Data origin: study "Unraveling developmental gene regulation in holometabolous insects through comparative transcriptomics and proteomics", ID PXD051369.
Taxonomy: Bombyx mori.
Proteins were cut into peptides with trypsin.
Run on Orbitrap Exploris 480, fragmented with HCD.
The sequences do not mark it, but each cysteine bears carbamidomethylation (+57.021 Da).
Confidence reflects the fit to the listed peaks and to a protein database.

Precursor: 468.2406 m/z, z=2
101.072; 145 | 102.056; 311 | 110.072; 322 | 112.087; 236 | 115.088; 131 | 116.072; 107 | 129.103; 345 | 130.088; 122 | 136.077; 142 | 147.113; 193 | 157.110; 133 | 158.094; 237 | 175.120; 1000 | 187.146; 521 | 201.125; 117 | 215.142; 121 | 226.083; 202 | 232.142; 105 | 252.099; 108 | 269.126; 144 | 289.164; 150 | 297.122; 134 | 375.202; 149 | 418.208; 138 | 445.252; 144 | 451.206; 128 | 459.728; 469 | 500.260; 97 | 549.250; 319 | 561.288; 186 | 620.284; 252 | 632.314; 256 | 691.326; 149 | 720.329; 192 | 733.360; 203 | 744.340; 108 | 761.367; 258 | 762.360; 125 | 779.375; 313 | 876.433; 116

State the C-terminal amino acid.
R, arginine.

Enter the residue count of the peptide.
The peptide is 7 residues long.

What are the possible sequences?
{"RFQEAER": "90%"}

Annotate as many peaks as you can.
Imm-Q at 101.07; Imm-E at 102.06; Imm-R-NH3 at 112.09; y1-H2O at 157.11; y1-NH3 at 158.09; y1 at 175.12; y3 at 375.20; precursor-NH3(2+) at 459.73; b4 at 561.29; b5 at 632.31; b6-NH3 at 744.34; b6 at 761.37; y6 at 779.38
Looks chimeric with: ENAAMENR (2+), giving y2 at 289.16; y3 at 418.21; y4 at 549.25; y5 at 620.28; y6 at 691.33